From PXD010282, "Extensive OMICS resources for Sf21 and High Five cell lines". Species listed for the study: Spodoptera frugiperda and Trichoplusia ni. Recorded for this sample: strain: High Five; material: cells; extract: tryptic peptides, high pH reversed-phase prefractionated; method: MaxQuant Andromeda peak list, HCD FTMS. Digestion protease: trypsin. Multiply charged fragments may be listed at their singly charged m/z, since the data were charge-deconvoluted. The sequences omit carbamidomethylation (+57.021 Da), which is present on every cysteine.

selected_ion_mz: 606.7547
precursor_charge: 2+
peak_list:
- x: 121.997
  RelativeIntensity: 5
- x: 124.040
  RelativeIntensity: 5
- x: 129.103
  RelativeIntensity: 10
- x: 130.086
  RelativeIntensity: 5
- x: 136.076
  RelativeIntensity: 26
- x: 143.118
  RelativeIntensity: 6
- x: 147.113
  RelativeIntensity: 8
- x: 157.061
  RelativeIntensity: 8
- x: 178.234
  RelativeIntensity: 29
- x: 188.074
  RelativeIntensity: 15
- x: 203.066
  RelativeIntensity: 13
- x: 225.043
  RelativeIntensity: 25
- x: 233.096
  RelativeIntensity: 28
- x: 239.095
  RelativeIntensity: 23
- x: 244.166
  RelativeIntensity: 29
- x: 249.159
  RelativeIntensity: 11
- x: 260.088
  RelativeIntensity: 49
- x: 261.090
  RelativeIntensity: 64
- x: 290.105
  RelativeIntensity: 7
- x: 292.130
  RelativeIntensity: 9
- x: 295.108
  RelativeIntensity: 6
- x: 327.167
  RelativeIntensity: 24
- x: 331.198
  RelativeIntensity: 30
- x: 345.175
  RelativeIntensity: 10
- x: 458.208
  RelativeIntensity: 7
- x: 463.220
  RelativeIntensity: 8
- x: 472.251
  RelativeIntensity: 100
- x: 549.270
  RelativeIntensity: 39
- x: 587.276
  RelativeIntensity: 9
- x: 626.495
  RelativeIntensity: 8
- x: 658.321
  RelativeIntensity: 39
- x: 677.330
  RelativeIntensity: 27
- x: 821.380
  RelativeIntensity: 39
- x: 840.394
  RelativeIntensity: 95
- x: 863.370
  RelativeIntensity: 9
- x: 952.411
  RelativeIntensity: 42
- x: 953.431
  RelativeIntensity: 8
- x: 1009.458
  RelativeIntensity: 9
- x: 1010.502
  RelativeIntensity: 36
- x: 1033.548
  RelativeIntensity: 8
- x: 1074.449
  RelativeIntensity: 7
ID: MEMYADPEAR
Probability: 99%
Mods: none | Molecular formula: C50H77N13O18S2 | Calculated monoisotopic mass: 1211.4951 Da | Mass error: -0.2 ppm | Bond coverage: 5 of 9 | Observed mass: 1211.495 Da | Residues whose order the peaks leave open: M1-E2, P7-R10
Annotation: {"y4": 472.25, "b2": 261.09, "y8": 952.41, "y7": 821.38, "y6": 658.32, "a2": 233.10, "imm. Y": 136.08, "y5": 587.28}